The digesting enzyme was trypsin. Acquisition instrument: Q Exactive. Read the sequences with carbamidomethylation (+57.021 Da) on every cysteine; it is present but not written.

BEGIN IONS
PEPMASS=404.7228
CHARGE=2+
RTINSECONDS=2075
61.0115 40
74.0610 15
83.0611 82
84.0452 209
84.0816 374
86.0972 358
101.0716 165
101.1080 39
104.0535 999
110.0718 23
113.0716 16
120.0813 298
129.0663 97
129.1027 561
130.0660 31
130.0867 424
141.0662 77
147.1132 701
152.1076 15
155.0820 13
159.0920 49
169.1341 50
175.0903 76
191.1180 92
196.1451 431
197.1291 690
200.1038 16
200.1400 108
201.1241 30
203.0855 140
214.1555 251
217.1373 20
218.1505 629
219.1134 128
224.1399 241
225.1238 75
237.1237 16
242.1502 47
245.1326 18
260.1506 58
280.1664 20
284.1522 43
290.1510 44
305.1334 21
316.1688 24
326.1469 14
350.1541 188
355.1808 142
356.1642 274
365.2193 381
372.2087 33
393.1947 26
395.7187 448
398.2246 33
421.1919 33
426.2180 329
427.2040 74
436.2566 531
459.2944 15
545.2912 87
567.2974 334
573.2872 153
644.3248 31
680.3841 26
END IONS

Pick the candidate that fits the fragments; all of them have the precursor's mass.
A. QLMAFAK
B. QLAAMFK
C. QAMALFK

A (QLMAFAK). Matches among the b and y ions: 8 for A, 5 for B and 3 for C.

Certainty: 99%
Annotation:
- Q-NH3 immonium, 84.0452
- K-NH3 immonium, 84.0816
- L/I immonium, 86.0972
- a1, 101.0716
- K immonium, 101.1080
- M immonium, 104.0535
- F immonium, 120.0813
- y1-H2O, 129.1027
- y1-NH3, 130.0867
- y1, 147.1132
- MA-CO internal, 175.0903
- AF-CO internal, 191.1180
- y2-H2O, 200.1400
- y2-NH3, 201.1241
- MA internal, 203.0855
- a2, 214.1555
- LM-CO internal, 217.1373
- y2, 218.1505
- AF internal, 219.1134
- b2-H2O, 224.1399
- b2-NH3, 225.1238
- b2, 242.1502
- LM internal, 245.1326
- y5++, 284.1522
- AFA internal, 290.1510
- LMA internal, 316.1688
- MAF internal, 350.1541
- b3-H2O, 355.1808
- b3-NH3, 356.1642
- y3, 365.2193
- precursor-H2O++, 395.7187
- MAFA internal, 421.1919
- b4-H2O, 426.2180
- b4-NH3, 427.2040
- y4, 436.2566
- y5, 567.2974
- b5-H2O, 573.2872
- b6-H2O, 644.3248
- y6, 680.3841